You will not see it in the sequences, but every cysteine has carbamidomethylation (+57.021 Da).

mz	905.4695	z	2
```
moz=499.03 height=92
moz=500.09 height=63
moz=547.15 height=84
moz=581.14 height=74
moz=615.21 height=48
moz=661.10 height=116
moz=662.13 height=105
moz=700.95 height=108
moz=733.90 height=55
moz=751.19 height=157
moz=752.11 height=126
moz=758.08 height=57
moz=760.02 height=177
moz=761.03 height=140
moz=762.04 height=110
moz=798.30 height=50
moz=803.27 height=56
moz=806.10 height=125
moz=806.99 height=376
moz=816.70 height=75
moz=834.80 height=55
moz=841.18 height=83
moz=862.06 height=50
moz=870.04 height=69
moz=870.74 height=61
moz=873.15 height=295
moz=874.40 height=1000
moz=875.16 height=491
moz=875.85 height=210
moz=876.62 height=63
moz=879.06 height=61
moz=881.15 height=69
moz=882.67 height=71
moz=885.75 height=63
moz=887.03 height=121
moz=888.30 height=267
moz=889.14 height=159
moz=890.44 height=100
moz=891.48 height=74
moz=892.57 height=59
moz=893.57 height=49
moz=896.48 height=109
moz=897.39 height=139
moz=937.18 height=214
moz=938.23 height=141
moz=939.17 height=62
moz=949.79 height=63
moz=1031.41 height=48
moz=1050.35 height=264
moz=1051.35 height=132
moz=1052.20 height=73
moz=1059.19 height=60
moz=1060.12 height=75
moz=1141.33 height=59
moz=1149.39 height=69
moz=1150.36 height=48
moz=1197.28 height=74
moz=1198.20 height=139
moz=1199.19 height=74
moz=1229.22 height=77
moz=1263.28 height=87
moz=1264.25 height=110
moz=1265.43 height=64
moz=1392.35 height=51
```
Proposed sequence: [Gln->pyro-Glu]-QSPGGHNVIWGLYSALK
Conf.: 99%
Lower-ranked matches: none
Chemical formula: C84H124N22O23
Calculated mass: 1808.9210 Da
Mass error: +1.9 ppm
Intensity explained: 27%
Bond coverage: 8 of 16
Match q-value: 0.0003
Assignments: b6 at 547.15 | y5 at 581.14 | b7 at 661.10 | y12 2+ at 700.95 | y7 at 751.19 | b8 at 760.02 | b9 at 873.15 | precursor-H2O 2+ at 896.48 | y8 at 937.18 | y8 13C at 938.23 | y9 at 1050.35 | y9 13C at 1051.35 | b10 at 1059.19 | y10 at 1149.39 | y10 13C at 1150.36 | b13 at 1392.35

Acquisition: Protein digestion was performed with trypsin. Fragmentation mode: CID. Fragment tolerance: 0.5 m/z.